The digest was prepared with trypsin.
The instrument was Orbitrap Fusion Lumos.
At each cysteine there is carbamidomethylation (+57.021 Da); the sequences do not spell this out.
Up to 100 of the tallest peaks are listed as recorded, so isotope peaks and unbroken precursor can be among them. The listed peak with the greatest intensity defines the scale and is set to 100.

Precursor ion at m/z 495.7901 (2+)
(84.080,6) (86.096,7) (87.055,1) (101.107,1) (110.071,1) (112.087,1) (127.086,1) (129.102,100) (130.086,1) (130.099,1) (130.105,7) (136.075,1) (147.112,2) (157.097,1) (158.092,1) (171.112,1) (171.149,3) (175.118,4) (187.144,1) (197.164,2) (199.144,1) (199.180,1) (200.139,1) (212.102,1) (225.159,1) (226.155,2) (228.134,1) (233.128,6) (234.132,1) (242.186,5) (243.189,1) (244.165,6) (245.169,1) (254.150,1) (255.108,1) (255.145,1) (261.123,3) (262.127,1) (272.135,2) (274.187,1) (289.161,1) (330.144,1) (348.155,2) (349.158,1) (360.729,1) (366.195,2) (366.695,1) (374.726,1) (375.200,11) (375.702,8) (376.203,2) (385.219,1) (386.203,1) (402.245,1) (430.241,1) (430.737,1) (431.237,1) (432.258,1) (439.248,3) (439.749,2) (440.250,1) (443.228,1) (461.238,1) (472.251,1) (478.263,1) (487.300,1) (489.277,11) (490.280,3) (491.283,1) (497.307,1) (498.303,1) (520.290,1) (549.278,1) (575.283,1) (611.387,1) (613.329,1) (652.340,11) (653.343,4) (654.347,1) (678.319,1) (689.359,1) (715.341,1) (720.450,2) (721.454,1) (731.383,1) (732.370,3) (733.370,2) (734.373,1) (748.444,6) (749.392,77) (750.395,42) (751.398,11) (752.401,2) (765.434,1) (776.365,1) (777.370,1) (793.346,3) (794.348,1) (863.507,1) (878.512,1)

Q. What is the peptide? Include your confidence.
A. IKPYSLNR - 99%

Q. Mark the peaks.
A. K-17 immonium 84.08 | L/I immonium 86.10 | N immonium 87.06 | K immonium 101.11 | R-17 immonium 112.09 | Y immonium 136.08 | y1-17 158.09 | y1 175.12 | internal LN-28 200.14 | b2-17 225.16 | internal KP 226.16 | internal LN 228.13 | internal PY-28 233.13 | internal PY-28 isotope 234.13 | b2 242.19 | b2 isotope 243.19 | internal PY 261.12 | internal PY isotope 262.13 | y2-17 272.14 | y2 289.16 | internal PYS-18 330.14 | internal PYS 348.16 | internal PYS isotope 349.16 | y6-18(2+) 366.20 | y6-18(2+) isotope 366.70 | y6(2+) 375.20 | y6(2+) isotope 375.70 | y6(2+) 2nd isotope 376.20 | y3-17 385.22 | y3 402.25 | y7-18(2+) 430.24 | y7-17(2+) 430.74 | y7-17(2+) isotope 431.24 | y7(2+) 439.25 | y7(2+) isotope 439.75 | y7(2+) 2nd isotope 440.25 | internal PYSL 461.24 | y4-17 472.25 | y4 489.28 | y4 isotope 490.28 | y4 2nd isotope 491.28 | internal PYSLN 575.28 | y5 652.34 | y5 isotope 653.34 | y5 2nd isotope 654.35 | y6-18 731.38 | y6-17 732.37 | y6-17 isotope 733.37 | y6-17 2nd isotope 734.37 | y6 749.39 | y6 isotope 750.40 | y6 2nd isotope 751.40 | y6 3rd isotope 752.40
Apparently also in the isolation window: ILDRLHPK (2+), giving y1 147.11 | y2 244.17 | b4 498.30 | b5 611.39 | b6 748.44 | y6 765.43